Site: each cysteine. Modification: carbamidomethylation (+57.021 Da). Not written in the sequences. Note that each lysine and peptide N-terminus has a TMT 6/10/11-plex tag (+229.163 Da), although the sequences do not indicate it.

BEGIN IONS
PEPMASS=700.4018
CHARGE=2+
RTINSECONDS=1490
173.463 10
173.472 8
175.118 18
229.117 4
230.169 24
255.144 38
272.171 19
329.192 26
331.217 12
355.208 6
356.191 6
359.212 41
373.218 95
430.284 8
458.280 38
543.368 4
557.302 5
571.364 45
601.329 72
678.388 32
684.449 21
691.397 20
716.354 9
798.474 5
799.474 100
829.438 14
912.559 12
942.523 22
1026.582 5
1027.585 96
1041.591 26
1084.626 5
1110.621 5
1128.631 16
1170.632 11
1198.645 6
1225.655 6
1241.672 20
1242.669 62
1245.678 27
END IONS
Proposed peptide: EVIIDLDTPR
Assignment confidence: very high, 99%
Theoretical neutral mass: 1398.7921 Da
Precursor error: -2.2 ppm
Backbone bonds with an ion: 9 of 9
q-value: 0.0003
Source protein: Glutathione S-transferase-like protein (CTHT_0011210, G0S0T9)
Protein positions: 35-44
Organism: Chaetomium thermophilum
Ions assigned: 175.118 [y1] | 229.117 [internal ID] | 230.169 [intact tag] | 255.144 [y2-NH3] | 272.171 [y2] | 331.217 [a1] | 355.208 [y3-H2O] | 356.191 [y3-NH3] | 359.212 [b1] | 373.218 [y3] | 430.284 [a2] | 458.280 [b2] | 543.368 [a3] | 571.364 [b3] | 601.329 [y5] | 684.449 [b4] | 691.397 [precursor-H2O 2+] | 716.354 [y6] | 799.474 [b5] | 829.438 [y7] | 912.559 [b6] | 942.523 [y8] | 1027.585 [b7] | 1041.591 [y9] | 1110.621 [b8-H2O] | 1128.631 [b8]

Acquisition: The sample was sourced from Thermochaetoides thermophila. The digestion used trypsin. Acquisition: HCD on Q Exactive Plus.